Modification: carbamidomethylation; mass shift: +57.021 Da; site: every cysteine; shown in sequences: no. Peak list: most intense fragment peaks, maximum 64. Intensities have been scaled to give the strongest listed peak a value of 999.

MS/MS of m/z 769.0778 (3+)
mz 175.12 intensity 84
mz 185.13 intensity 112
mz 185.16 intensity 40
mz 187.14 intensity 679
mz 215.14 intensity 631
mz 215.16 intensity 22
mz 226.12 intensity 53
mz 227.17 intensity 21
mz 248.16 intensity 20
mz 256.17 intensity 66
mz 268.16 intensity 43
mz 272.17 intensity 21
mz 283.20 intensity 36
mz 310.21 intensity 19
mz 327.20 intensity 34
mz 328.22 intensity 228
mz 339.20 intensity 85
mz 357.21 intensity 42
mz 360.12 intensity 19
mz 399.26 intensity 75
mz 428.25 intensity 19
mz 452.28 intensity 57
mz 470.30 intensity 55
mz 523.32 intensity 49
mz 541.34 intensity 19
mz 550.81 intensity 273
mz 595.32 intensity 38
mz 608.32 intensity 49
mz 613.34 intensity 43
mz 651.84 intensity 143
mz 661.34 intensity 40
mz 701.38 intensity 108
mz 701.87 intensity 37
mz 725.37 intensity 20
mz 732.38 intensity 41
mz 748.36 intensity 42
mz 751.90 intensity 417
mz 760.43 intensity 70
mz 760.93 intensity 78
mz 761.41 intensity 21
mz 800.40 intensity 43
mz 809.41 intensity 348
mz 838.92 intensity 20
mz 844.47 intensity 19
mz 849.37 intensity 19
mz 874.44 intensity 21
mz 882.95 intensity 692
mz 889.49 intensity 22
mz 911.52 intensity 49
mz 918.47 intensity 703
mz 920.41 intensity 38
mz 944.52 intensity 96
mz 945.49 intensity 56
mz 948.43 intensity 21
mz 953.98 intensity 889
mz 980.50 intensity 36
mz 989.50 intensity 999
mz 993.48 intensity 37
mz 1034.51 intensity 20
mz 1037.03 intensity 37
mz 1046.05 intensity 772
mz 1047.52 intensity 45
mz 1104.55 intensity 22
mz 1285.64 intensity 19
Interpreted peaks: y1 +R (175.12); y10 (944.52); y11 2+ +R (550.81); y12 2+ +D (608.32); y13 2+ +S (651.84); y14 2+ +V (701.38); y15 2+ +T (751.90); y16 2+ +D (809.41); y17 2+ +F (882.95); y18 2+ +A (918.47); y19 2+ +A (953.98); y20 2+ +A (989.50); y21 2+ +L (1046.05); b2 +TL (215.14); b3 +L (328.22); b4 +A (399.26); b5 +A (470.30); b6 +A (541.34); y13-NH3 (1285.64); y20-H2O 2+ (980.50); b3-H2O (310.21); b5-H2O (452.28); b6-H2O (523.32); a2 (187.14); int LA (185.13); int LL (227.17); int LAA (256.17); int LAAA (327.20)
Plausible peptides:
* TLLAAAFDTVSDRPGSAVITSGR - firm
Calculated mass: 2304.2074 Da
Bond coverage: 13 of 22
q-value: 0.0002
Protein: OxPP cycle protein opcA (FRAAL4577, Q0RH16)
Measured neutral mass: 2304.212 Da
Stretches of unproven order: T1-L2, P14-G22

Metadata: The sample was sourced from Frankia alni. Experimental condition: strain: ACN14a. The proteins had been digested by trypsin. Recorded on Q Exactive HF.